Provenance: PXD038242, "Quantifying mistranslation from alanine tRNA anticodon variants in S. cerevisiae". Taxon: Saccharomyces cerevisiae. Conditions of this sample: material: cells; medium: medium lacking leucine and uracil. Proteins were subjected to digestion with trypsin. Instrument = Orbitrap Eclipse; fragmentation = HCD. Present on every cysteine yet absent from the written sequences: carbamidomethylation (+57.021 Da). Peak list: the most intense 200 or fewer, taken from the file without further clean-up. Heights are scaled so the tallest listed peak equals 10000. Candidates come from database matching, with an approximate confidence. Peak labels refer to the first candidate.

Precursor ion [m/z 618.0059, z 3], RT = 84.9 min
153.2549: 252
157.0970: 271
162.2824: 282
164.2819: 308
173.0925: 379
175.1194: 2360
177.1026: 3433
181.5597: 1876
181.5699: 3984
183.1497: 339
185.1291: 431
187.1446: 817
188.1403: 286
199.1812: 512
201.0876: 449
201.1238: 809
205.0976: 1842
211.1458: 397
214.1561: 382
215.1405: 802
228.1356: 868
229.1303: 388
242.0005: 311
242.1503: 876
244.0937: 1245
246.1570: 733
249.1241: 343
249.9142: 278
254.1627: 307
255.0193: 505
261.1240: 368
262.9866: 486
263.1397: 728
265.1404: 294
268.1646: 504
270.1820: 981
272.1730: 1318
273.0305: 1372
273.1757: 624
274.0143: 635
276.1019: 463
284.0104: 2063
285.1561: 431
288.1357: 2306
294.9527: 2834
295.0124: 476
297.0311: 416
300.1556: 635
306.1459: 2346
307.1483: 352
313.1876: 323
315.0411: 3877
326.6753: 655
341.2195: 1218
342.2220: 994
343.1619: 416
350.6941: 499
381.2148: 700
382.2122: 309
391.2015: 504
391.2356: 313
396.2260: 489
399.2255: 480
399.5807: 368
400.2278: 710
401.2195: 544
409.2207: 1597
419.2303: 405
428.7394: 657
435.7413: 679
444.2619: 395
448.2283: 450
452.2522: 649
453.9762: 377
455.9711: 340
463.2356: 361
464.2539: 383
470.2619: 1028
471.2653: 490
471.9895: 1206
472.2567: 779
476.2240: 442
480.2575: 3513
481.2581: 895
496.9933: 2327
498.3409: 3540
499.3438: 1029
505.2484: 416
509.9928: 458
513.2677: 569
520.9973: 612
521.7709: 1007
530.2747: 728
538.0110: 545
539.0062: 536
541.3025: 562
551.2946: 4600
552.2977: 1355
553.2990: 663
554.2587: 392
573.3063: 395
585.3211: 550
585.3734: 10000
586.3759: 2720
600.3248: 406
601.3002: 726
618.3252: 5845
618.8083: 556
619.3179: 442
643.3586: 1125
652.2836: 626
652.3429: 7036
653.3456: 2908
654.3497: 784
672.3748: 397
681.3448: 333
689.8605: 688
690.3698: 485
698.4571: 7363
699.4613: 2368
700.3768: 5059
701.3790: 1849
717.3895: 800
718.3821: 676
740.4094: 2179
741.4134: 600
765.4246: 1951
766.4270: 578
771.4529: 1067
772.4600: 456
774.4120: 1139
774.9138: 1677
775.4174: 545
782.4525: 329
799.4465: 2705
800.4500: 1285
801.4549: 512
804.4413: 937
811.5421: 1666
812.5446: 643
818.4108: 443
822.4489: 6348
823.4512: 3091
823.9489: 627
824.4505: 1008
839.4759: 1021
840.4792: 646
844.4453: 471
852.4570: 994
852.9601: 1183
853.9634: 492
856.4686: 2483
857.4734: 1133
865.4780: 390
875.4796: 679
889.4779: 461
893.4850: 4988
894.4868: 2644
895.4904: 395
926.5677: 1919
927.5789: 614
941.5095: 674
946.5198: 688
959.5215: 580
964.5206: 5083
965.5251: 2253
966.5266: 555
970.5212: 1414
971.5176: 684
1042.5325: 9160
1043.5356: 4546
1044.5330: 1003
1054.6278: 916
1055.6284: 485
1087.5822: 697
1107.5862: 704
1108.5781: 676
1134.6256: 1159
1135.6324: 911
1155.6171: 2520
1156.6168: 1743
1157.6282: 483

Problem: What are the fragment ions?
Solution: 175.1194 = y1, 177.1026 = a2, 205.0976 = b2, 229.1303 = y2-NH3, 242.1503 = internal AGL, 246.1570 = y2, 288.1357 = b3-H2O, 300.1556 = internal AEV, 306.1459 = b3, 307.1483 = b3 13C, 313.1876 = internal K[Acetyl]AA, 326.6753 = y6²⁺, 341.2195 = internal VK[Acetyl]A, 381.2148 = internal EVK[Acetyl]-H2O, 391.2356 = a4, 399.2255 = internal EVK[Acetyl], 401.2195 = b4-H2O, 409.2207 = y3, 419.2303 = b4, 435.7413 = b8-H2O²⁺, 463.2356 = y4-NH3, 470.2619 = internal AEVK[Acetyl], 471.2653 = internal AEVK[Acetyl] 13C, 472.2567 = b5-H2O, 480.2575 = y4, 481.2581 = y4 13C, 551.2946 = y5, 552.2977 = y5 13C, 553.2990 = y5 13C2, 601.3002 = b6-H2O, 652.3429 = y6, 653.3456 = y6 13C, 654.3497 = y6 13C2, 717.3895 = y14²⁺, 718.3821 = b7, 765.4246 = y7, 766.4270 = y7 13C, 804.4413 = y8-H2O, 822.4489 = y8, 823.4512 = y8 13C, 824.4505 = y8 13C2, 875.4796 = y9-H2O, 889.4779 = y17-NH3²⁺, 893.4850 = y9, 894.4868 = y9 13C, 895.4904 = y9 13C2, 941.5095 = b9-H2O, 946.5198 = y10-H2O, 959.5215 = b9, 964.5206 = y10, 965.5251 = y10 13C, 966.5266 = y10 13C2, 1087.5822 = b11, 1134.6256 = y11, 1135.6324 = y11 13C

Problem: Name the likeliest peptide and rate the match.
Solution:
1. GFTLAEVK[Acetyl]AAGLTAAYAR (near certain)
Probably mixed in: RPEFIGVGADLISPLLR (3+), giving 254.1627 = b2, 498.3409 = y4, 530.2747 = b4, 585.3734 = y5, 643.3586 = b5, 698.4571 = y6, 700.3768 = b6, 799.4465 = b7, 811.5421 = y7, 856.4686 = b8, 926.5677 = y8, 1042.5325 = b10, 1054.6278 = y10, 1155.6171 = b11